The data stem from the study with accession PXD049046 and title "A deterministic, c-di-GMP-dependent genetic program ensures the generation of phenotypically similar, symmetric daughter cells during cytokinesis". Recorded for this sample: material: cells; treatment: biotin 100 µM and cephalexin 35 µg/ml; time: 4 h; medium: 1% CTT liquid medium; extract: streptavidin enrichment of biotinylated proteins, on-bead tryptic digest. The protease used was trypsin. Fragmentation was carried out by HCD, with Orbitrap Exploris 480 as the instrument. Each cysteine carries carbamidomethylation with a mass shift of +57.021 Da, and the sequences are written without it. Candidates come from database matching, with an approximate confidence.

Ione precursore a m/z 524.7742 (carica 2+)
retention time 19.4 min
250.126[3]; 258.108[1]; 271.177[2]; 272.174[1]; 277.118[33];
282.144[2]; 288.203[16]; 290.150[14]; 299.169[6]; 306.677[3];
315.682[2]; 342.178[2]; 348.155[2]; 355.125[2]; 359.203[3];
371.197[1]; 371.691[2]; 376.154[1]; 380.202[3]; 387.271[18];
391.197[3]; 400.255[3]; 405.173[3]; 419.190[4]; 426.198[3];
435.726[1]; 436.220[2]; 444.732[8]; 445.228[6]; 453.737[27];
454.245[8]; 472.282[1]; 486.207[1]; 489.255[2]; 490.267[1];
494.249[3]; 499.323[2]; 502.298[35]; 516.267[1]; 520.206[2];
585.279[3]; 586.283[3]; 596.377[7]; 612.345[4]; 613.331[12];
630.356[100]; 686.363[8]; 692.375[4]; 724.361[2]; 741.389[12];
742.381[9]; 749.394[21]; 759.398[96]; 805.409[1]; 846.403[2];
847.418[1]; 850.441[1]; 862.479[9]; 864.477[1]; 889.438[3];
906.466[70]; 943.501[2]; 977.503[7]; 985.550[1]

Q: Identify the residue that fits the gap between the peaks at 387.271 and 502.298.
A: The residue matching the gap of 115.027 is aspartate (D), residue mass 115.027.

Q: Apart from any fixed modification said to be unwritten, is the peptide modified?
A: Nope.

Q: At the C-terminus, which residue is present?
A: Arginine (R)

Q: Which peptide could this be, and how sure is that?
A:
- AAFEQDVLR	very strong, 99%

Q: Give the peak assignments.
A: 258.108 (int(EQ)), 271.177 (y2-17), 277.118 (int(FE)), 288.203 (y2), 290.150 (b3), 306.677 (y5-18^2), 315.682 (y5^2), 348.155 (int(AFE)), 371.197 (y6-18^2), 371.691 (y6-17^2), 380.202 (y6^2), 387.271 (y3), 391.197 (a4), 405.173 (int(FEQ)), 419.190 (b4), 444.732 (y7-18^2), 445.228 (y7-17^2), 453.737 (y7^2), 489.255 (y8^2), 502.298 (y4), 520.206 (int(FEQD)), 612.345 (y5-18), 613.331 (y5-17), 630.356 (y5), 741.389 (y6-18), 759.398 (y6), 889.438 (y7-17), 906.466 (y7), 977.503 (y8)